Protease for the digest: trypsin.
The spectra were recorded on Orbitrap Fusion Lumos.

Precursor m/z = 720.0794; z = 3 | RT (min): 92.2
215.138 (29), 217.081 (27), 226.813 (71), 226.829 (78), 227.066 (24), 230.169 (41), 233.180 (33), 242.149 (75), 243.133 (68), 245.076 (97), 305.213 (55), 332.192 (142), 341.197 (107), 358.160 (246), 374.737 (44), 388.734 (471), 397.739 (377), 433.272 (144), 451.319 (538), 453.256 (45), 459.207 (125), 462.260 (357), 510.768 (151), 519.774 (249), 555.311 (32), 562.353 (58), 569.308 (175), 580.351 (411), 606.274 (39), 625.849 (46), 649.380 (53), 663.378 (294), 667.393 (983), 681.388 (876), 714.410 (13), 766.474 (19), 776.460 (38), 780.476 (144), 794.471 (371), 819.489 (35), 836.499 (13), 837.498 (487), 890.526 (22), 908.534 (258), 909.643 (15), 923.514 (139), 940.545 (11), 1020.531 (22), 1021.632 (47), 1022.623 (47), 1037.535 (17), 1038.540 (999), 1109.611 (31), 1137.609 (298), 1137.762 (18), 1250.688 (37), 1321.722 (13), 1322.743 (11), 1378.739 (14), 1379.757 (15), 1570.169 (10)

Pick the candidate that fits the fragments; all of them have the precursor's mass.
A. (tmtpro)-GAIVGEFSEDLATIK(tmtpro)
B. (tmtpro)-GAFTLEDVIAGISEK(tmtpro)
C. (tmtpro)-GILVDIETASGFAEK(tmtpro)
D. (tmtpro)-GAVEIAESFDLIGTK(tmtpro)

B, sequence (tmtpro)-GAFTLEDVIAGISEK(tmtpro).

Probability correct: 99%
Labelled peaks:
215.138  TL internal
217.081  SE internal
227.066  ED-H2O internal
242.149  IAG internal
243.133  LE internal
245.076  ED internal
305.213  whole tag
358.160  LED internal
433.272  b2
451.319  y1
459.207  TLED internal
562.353  y2-H2O
649.380  y3-H2O
663.378  b4-H2O
667.393  y3
681.388  b4
714.410  parent-NH3³⁺
766.474  a5
776.460  b5-H2O
780.476  y4
794.471  b5
819.489  y5-H2O
837.498  y5
890.526  y6-H2O
908.534  y6
923.514  b6
1020.531  b7-H2O
1038.540  b7
1109.611  a8
1137.609  b8
1250.688  b9
1321.722  b10
1378.739  b11